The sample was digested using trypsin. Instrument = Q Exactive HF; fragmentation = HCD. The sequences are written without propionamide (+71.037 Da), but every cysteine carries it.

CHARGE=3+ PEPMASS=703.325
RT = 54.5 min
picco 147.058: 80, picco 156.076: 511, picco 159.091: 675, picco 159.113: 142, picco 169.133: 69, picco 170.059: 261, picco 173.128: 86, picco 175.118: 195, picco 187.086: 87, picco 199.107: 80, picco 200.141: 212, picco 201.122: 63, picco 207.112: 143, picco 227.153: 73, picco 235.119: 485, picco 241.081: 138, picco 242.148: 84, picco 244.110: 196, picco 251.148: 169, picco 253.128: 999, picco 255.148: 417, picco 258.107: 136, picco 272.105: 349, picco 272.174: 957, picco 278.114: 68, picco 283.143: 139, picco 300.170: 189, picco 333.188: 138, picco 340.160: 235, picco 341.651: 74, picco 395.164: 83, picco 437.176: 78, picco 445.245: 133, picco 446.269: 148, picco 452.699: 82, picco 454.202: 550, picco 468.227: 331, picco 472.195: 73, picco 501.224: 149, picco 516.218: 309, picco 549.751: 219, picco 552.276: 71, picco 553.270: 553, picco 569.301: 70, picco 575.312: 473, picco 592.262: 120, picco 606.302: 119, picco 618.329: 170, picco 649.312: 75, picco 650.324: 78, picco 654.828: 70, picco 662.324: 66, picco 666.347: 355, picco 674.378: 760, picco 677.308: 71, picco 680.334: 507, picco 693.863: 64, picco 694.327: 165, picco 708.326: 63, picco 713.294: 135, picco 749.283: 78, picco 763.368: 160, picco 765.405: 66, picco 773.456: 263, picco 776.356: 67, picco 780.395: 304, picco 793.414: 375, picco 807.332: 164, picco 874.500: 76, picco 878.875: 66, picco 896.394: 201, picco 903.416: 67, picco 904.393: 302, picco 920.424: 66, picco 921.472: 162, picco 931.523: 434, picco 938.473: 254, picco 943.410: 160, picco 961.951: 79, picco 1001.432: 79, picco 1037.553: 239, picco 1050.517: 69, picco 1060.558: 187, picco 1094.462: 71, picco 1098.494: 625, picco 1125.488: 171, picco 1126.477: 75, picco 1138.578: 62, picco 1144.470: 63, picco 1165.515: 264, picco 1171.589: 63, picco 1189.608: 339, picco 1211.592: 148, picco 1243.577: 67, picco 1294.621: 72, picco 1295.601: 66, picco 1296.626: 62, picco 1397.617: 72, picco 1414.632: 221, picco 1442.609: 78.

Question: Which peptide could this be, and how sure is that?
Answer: WIQEHPECAYNLVNSPH
Chance of being right: 0.99

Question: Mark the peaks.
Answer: 156.076 -> y1+; 159.091 -> imm. W; 235.119 -> y2-H2O+; 253.128 -> y2+; 272.174 -> a2+; 300.170 -> b2+; 340.160 -> y3+; 395.164 -> internal QEH; 437.176 -> y4-NH3+; 454.202 -> y4+; 553.270 -> y5+; 666.347 -> y6+; 694.327 -> b5+; 713.294 -> b11-NH3++; 749.283 -> internal PECAYN; 763.368 -> y7-NH3+; 776.356 -> y13++; 780.395 -> y7+; 896.394 -> y15-NH3++; 920.424 -> b7+; 1094.462 -> b8+; 1397.617 -> y12-NH3+; 1414.632 -> y12+; 1442.609 -> b11+

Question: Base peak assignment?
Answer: Peak at m/z 253.128, assigned y2+: the last 2 residues (PH), charge 1+.